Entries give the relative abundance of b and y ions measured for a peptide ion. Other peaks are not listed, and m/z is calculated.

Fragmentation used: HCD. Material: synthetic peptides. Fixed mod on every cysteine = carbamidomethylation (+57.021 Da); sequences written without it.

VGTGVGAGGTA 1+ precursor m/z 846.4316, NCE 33
157.097	13	b2
191.103	19	y2
248.124	10	y3
258.145	16	b3
305.146	10	y4
315.166	100	b4
376.183	14	y5
414.235	27	b5
433.204	66	y6
471.256	8	b6
532.273	23	y7
542.293	13	b7
589.294	16	y8
599.315	8	b8
656.336	7	b9
690.342	9	y9
747.363	7	y10
757.384	8	b10

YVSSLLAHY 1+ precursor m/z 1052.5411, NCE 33
182.081	1	y1
263.139	16	b2
319.140	100	y2
350.171	7	b3
390.177	37	y3
437.203	7	b4
503.261	15	y4
550.287	10	b5
616.345	4	y5
663.371	7	b6
703.377	5	y6
734.408	6	b7
790.409	8	y7
871.467	11	b8
889.478	6	y8

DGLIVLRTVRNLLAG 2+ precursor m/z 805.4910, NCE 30
286.140	8	b3
399.224	5	b4
498.292	2	b5
562.351	4	b10²⁺
611.376	4	b6
619.372	3	b11²⁺
662.925	1	y12²⁺
675.914	2	b12²⁺
719.467	1	y13²⁺
732.456	4	b13²⁺
742.457	1	y7
747.978	100	y14²⁺
767.477	1	b7
767.975	7	b14²⁺
843.505	3	y8

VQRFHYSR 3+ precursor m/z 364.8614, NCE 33
175.119	72	y1
228.134	3	b2
262.151	32	y2
281.640	14	y4²⁺
355.174	3	y5²⁺
384.235	12	b3
425.214	83	y3
433.225	26	y6²⁺
497.254	100	y7²⁺
562.273	26	y4
668.363	6	b5
709.342	28	y5

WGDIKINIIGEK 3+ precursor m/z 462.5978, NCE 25
147.113	8	y1
223.634	1	y4²⁺
244.108	3	b2
276.155	1	y2
333.177	18	y3
359.135	2	b3
393.740	3	y7²⁺
446.261	19	y4
457.787	14	y8²⁺
514.329	37	y9²⁺
559.345	7	y5
571.843	17	y10²⁺
600.353	100	y11²⁺
673.388	16	y6
786.472	16	y7
914.567	3	y8
940.525	1	b8

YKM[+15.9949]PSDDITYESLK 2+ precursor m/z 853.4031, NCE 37
147.113	34	y1
260.197	31	y2
292.166	100	b2
347.229	32	y3
439.201	32	b3
476.271	21	y4
634.306	9	y11²⁺
639.335	33	y5
740.383	44	y6
968.494	13	y8
1083.520	13	y9
1170.552	18	y10
1267.605	68	y11
1414.641	4	y12

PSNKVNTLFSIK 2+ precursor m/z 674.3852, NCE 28
147.113	45	y1
185.092	7	b2
260.197	24	y2
299.135	18	b3
347.229	38	y3
427.230	31	b4
494.297	29	y4
525.321	16	y9²⁺
526.298	26	b5
544.790	7	b10²⁺
582.343	38	y10²⁺
607.381	8	y5
625.859	75	y11²⁺
640.341	7	b6
708.429	18	y6
822.472	70	y7
854.473	17	b8
921.540	100	y8
1001.541	18	b9
1049.635	16	y9
1088.573	19	b10
1163.678	17	y10
1201.658	16	b11
1250.710	7	y11

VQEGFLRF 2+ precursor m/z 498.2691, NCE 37
166.086	12	y1
228.134	22	b2
291.674	2	y4²⁺
322.187	9	y2
435.271	18	y3
582.340	5	y4
639.361	59	y5
768.404	100	y6
830.452	2	b7
896.462	19	y7

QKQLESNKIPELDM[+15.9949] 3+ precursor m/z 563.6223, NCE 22
166.053	85	y1
281.080	55	y2
314.177	4	b5²⁺
357.693	2	b6²⁺
394.164	11	y3
478.762	11	b8²⁺
535.304	60	b9²⁺
583.830	4	b10²⁺
620.260	55	y5
627.346	2	b5
648.351	26	b11²⁺
704.893	53	b12²⁺
733.344	6	y6
762.407	100	b13²⁺
861.439	2	y7
1062.514	4	y9
1069.600	4	b9

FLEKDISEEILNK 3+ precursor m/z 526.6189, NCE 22
147.113	8	y1
244.166	2	y4²⁺
261.160	35	b2
373.208	5	y6²⁺
373.708	5	b6²⁺
374.240	20	y3
416.724	8	y7²⁺
417.224	15	b7²⁺
481.745	10	b8²⁺
487.324	20	y4
518.297	10	b4
546.266	18	b9²⁺
594.827	8	y10²⁺
602.808	2	b10²⁺
616.366	25	y5
633.324	5	b5
659.350	100	b11²⁺
715.891	25	y12²⁺
745.409	18	y6
746.408	12	b6
832.441	8	y7
833.440	12	b7
962.483	2	b8
1091.526	10	b9

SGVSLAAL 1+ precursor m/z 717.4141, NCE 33
132.102	21	y1
145.061	11	b2
203.139	38	y2
244.129	100	b3
274.176	23	y3
331.161	96	b4
444.245	57	b5
515.282	91	b6
586.320	38	b7